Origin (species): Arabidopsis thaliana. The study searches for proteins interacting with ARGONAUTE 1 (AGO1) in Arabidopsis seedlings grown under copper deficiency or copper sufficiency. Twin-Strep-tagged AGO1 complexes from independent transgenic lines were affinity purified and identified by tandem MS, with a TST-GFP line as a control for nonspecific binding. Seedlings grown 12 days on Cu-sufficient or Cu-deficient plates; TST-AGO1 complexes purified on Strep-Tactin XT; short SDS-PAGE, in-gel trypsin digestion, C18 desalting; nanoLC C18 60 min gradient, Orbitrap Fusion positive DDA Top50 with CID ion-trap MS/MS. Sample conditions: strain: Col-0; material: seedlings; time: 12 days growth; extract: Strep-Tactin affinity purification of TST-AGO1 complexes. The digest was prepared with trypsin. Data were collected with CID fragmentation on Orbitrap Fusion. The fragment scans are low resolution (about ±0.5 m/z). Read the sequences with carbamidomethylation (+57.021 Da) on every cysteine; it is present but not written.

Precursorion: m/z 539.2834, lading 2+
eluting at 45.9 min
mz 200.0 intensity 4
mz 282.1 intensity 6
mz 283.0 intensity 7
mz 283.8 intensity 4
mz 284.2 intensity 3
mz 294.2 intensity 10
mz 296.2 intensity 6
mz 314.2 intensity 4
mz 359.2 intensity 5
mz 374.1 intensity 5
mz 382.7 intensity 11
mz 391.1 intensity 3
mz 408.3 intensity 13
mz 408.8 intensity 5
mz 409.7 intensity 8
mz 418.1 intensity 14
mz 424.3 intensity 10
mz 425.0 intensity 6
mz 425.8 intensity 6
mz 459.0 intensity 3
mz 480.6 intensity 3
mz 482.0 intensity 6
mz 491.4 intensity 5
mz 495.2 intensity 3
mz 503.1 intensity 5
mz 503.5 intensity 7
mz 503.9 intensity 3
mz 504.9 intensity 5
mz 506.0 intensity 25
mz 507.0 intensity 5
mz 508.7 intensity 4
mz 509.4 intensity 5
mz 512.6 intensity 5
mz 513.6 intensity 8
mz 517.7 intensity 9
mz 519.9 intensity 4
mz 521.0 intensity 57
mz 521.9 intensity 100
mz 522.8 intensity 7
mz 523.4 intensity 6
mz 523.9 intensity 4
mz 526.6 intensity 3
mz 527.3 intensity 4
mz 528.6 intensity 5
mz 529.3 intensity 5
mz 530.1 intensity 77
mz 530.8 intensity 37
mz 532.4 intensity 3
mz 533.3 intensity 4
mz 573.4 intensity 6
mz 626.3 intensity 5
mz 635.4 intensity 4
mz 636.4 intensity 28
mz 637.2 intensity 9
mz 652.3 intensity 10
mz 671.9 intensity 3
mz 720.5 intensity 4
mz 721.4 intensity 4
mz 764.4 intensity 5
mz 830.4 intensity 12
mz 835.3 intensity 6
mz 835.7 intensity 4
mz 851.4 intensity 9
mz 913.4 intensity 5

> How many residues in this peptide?
Residues: 9.

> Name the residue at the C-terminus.
Lysine, symbol K.

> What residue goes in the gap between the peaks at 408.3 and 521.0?
Observed difference: 112.7. Matching residue: leucine or isoleucine (L/I). Residue mass: 113.1.

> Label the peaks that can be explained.
y2: 294.2
b3-H2O: 296.2
b3: 314.2
y6^2+: 382.7
y3: 408.3
y7^2+: 418.1
b4-H2O: 424.3
y4: 521.0
p-H2O^2+: 530.1
y5: 636.4
y5 M+1: 637.2
b6-H2O: 652.3
y6: 764.4
b8-H2O: 913.4

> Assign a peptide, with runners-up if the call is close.
1. ELAQDLNFK	99%